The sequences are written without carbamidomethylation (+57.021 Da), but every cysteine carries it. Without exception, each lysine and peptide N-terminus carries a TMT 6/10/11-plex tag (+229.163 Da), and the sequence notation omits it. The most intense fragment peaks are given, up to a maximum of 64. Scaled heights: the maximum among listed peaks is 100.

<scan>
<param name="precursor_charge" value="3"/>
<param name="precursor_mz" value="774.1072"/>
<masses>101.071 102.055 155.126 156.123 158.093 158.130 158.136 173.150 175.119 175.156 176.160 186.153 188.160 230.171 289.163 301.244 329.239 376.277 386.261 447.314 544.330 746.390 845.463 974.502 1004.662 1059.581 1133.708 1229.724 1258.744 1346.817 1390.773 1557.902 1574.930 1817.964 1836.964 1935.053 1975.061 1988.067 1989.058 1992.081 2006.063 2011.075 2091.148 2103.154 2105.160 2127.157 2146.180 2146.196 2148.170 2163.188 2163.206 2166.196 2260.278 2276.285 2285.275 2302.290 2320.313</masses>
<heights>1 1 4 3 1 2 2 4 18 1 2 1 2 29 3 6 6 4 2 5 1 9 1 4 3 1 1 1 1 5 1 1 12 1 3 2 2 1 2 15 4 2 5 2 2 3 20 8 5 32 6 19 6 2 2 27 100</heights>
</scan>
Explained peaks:
mz,ion
102.055,immonium E
158.093,y1-NH3
175.119,y1
230.171,cleaved tag
301.244,a1
329.239,b1
386.261,b2
544.330,b4
746.390,b6
845.463,b7
974.502,b8
1004.662,y4
1133.708,y5
1346.817,y7
1557.902,y9-NH3
1574.930,y9
1935.053,y13
1975.061,y14-NH3
1992.081,y14
2146.196,b14
2320.313,prec
ID: VGGTSDVEVNEKKDR
Confidence in the match: very strong
Cleavages seen: 9 of 14 | Source protein: 60 kDa heat shock protein, mitochondrial (HSPD1, P10809) | Position in protein: 406-420 | Organism: Homo sapiens

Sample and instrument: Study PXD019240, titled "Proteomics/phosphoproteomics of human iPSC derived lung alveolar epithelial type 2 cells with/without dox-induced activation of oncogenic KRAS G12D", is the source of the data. Material from Homo sapiens was analysed. Sample conditions: strain: iPSC line with NKX2-1 GFP and SFTPC tdTomato reporters; material: iPSC-derived alveolar epithelial type 2 cells; genotype: doxycycline-inducible KRAS G12D in AAVS1; extract: whole proteome; tmt mix: doxycycline vs vehicle. Digestion enzyme: trypsin. Measured on Q Exactive HF-X. Where isotope peaks gave a fragment's charge, it was converted to its singly charged m/z.